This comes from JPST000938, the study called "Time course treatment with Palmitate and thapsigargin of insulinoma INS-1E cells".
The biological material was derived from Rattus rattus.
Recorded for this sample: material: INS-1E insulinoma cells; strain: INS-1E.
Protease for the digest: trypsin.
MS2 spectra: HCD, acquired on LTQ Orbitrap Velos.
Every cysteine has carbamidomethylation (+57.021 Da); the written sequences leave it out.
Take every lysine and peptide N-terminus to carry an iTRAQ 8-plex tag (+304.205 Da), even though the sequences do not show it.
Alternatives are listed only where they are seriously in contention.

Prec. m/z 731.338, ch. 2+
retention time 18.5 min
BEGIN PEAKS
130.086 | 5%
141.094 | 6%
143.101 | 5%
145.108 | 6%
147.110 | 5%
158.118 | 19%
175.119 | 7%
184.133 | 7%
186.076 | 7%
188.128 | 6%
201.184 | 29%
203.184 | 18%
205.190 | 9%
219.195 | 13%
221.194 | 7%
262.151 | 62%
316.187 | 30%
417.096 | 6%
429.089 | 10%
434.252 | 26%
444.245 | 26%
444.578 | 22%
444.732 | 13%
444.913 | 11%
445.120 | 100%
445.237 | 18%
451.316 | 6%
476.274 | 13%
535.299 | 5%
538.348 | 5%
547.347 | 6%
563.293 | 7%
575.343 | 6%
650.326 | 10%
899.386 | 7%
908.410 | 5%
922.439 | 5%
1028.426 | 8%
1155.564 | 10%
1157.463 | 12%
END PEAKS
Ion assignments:
175.119: y1
262.151: y2
434.252: b1
535.299: a2
563.293: b2
899.386: y8
922.439: b6
1028.426: y9
Suggested sequence: EETSGNYDSR
Reliability: very strong
Modified residues: only the fixed ones; Monoisotopic mass: 1460.6686 Da; Bond coverage: 5 of 9; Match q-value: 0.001; Observed mass: 1460.661 Da; Residues whose order the peaks leave open: T3-N6, Y7-D8